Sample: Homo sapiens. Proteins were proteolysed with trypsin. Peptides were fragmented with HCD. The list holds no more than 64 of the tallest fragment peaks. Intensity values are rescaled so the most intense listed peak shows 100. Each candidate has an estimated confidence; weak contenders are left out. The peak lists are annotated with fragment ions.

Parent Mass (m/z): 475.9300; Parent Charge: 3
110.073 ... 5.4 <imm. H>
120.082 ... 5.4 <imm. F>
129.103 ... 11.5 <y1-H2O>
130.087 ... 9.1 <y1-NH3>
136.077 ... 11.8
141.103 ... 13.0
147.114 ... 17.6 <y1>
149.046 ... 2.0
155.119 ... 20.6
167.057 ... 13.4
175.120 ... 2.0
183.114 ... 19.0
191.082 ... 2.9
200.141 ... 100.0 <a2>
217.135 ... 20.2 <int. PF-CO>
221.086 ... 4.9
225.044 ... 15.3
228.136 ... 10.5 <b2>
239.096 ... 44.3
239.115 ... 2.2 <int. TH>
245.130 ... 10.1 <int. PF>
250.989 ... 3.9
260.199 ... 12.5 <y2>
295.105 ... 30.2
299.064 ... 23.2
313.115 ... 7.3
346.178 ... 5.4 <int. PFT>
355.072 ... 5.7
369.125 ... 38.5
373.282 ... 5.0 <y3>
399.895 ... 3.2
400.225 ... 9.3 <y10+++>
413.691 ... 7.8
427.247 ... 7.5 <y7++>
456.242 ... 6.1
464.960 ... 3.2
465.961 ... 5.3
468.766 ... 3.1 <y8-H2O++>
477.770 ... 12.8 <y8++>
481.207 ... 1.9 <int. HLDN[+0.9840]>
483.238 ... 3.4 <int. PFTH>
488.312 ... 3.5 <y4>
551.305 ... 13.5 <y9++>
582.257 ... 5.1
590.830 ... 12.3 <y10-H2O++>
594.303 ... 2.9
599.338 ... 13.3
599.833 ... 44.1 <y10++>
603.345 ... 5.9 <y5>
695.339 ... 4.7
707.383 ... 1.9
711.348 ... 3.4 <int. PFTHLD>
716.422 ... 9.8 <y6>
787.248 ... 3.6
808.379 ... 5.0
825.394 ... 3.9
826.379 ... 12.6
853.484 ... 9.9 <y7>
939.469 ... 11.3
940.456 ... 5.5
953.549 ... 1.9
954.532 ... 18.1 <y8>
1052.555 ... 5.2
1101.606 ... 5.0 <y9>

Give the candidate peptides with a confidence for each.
{"NIPFTHLDN[+0.9840]ILK": "fairly high"}